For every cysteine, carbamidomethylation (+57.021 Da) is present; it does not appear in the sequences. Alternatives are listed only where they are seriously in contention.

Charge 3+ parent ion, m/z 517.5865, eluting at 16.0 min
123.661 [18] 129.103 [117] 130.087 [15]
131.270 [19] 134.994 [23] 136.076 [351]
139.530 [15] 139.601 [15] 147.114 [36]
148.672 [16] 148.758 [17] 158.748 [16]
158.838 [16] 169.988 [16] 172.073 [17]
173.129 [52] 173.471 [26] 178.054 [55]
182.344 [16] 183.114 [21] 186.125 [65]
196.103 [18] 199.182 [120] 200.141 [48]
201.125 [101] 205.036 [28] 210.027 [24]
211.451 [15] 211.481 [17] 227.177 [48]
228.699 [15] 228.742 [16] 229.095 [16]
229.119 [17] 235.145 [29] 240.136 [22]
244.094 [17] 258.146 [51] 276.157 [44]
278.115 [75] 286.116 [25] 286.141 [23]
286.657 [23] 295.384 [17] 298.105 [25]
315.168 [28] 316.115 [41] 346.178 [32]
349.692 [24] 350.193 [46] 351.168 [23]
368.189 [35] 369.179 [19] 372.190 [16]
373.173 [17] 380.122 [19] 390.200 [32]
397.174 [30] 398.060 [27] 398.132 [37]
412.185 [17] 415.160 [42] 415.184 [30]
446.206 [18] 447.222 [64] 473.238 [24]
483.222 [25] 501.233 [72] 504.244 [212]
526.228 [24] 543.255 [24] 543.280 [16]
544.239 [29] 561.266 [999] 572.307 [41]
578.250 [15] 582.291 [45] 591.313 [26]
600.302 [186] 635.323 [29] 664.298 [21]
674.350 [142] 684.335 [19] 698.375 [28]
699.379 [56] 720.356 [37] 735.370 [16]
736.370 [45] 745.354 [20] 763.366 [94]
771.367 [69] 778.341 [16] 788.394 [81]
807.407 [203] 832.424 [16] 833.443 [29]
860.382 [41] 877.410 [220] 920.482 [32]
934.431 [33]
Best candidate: GKEGEVYNIGGGNEK
Reliability: firm, 99%
Modifications: none
Theoretical neutral mass: 1549.7372 Da
Precursor mass error: +0.3 ppm
Explained intensity: 67%
Bond coverage: 13 of 14
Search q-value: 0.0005
Labelled peaks: 147.114 [y1 +K]; 276.157 [y2 +E]; 390.200 [y3 +N]; 447.222 [y4 +G]; 504.244 [y5 +G]; 561.266 [y6 +G]; 674.350 [y7 +I]; 788.394 [y8 +N]; 186.125 [b2 +GK]; 315.168 [b3 +E]; 372.190 [b4 +G]; 501.233 [b5 +E]; 600.302 [b6 +V]; 763.366 [b7 +Y]; 877.410 [b8 +N]; 129.103 [y1-H2O]; 130.087 [y1-NH3]; 258.146 [y2-H2O]; 373.173 [y3-NH3]; 543.255 [y6-H2O]; 544.239 [y6-NH3]; 771.367 [y8-NH3]; 934.431 [y9-NH3]; 483.222 [b5-H2O]; 582.291 [b6-H2O]; 745.354 [b7-H2O]; 860.382 [b8-NH3]; 473.238 [a5]; 572.307 [a6]; 735.370 [a7]; 172.073 [GN internal]; 201.125 [EV-CO internal]; 229.095 [GGN internal]; 229.119 [EV internal]; 244.094 [NE internal]; 278.115 [YN internal]; 286.116 [GGGN internal]; 286.141 [GEV internal]; 298.105 [EGE-H2O internal]; 316.115 [EGE internal]; 415.184 [EGEV internal]; 136.076 [imm. Y]

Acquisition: The sample derives from Candidatus Kuenenia stuttgartensis. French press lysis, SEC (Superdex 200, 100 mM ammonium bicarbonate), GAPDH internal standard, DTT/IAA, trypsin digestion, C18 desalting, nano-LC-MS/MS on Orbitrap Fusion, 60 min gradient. Proteins were digested with trypsin. The spectra come from Orbitrap Fusion, and fragmentation was by HCD.